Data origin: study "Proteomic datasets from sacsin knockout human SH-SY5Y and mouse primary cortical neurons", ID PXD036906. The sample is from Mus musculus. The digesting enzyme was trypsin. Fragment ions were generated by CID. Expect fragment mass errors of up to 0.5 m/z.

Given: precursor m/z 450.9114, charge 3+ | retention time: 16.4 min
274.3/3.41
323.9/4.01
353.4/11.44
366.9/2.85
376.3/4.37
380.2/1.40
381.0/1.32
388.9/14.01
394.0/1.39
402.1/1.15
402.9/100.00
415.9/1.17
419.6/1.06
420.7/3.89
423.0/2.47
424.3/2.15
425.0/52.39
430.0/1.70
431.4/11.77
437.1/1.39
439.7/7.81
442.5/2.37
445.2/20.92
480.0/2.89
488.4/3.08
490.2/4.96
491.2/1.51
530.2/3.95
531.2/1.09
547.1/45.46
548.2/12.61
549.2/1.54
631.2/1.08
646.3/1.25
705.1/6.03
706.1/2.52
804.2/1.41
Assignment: (+229.16)-SC(+57.02)NNVGNK(+229.16)
Confidence: 99%
Modifications: a TMT 6/10/11-plex tag on the N-terminus, carbamidomethylation on C2 and a TMT 6/10/11-plex tag on K8
Chemical formula: C49[13C]8H97N15[15N]2O18S
Calculated monoisotopic mass: 1349.7127 Da
Error: -0.3 ppm
Matched intensity: 68%
Cleavages seen: 4 of 7
Neutral mass: 1349.712 Da
Stretches of unproven order: S1-N4
Identified fragments: 274.3 y3++ | 323.9 y4++ | 353.4 b4++ | 376.3 y1 | 402.9 b5++ | 431.4 b6++ | 445.2 parent-H2O+++ | 490.2 y2 | 491.2 y2 iso1 | 530.2 y3-NH3 | 531.2 y3-NH3 iso1 | 547.1 y3 | 548.2 y3 iso1 | 705.1 b4 | 706.1 b4 iso1